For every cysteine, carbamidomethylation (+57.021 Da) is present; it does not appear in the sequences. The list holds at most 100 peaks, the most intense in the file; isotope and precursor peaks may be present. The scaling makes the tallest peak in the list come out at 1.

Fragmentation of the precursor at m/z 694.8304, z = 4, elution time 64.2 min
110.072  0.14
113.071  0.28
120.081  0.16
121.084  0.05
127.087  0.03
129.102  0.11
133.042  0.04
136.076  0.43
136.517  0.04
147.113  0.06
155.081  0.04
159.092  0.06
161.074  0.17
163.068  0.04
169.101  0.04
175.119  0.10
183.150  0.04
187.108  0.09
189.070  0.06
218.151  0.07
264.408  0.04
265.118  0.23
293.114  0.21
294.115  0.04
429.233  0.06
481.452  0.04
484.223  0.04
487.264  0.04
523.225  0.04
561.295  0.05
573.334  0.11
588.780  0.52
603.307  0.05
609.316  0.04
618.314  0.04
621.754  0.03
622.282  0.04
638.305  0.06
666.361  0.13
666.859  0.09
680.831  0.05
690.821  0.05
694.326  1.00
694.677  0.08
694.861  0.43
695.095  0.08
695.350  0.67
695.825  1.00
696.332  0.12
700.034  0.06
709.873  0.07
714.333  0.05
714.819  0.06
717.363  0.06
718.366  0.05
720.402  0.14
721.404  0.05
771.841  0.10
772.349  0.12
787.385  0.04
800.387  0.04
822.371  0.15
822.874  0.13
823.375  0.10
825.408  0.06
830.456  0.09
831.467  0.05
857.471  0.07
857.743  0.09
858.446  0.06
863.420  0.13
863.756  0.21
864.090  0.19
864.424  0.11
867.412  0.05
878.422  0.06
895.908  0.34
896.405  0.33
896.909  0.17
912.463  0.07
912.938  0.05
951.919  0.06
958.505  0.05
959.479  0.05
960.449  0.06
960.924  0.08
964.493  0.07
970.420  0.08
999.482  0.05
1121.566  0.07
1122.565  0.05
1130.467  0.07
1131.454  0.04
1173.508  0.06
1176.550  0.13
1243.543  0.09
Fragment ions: 175.119 y1 +R; 573.334 y5; 720.402 y6 +F; 857.471 y7 +H; 429.233 y7 2+; 958.505 y8 +T; 1121.566 y9 +Y; 561.295 y9 2+; 666.361 y11 2+ +PI; 709.873 y12 2+ +S; 830.456 y15 2+ +GLA; 863.420 y22 3+; 189.070 b2 +GM; 771.841 b14 2+; 609.316 y10-NH3 2+; 951.919 b17-NH3 2+; 161.074 a2; 110.072 immonium H; 120.081 immonium F; 136.076 immonium Y; 121.084 immonium F 13C; 666.859 y11 2+ 13C; 721.404 y6 13C; 772.349 b14 2+ 13C; 863.756 y22 3+ 13C; 864.090 y22 3+ 13C2; 864.424 y22 3+ 13C3; 1122.565 y9 13C
Proposed peptide: GMDNDFHHYGLASPIYTHFTSPIR [very likely]
Mods: none
Chemical formula: C126H178N34O36S
Calculated monoisotopic mass: 2775.2864 Da
Precursor mass error: +2.2 ppm
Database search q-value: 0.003
Protein match: Exosome complex exonuclease RRP44 (Dis3, Q9CSH3)
Location: 757-780

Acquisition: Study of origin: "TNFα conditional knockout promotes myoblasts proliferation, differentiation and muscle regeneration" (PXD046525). Sample species: Mus musculus. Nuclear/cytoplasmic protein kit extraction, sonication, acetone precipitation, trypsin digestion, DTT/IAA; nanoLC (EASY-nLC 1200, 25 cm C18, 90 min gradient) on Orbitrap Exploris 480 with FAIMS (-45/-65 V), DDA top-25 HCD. Sample conditions: material: primary myoblasts; genotype: floxed control (Tnf flox); time: 2 days differentiation; extract: nuclear protein fraction. The peptides result from digestion with trypsin. For these measurements the instrument was Orbitrap Exploris 480 and fragmentation was done by HCD.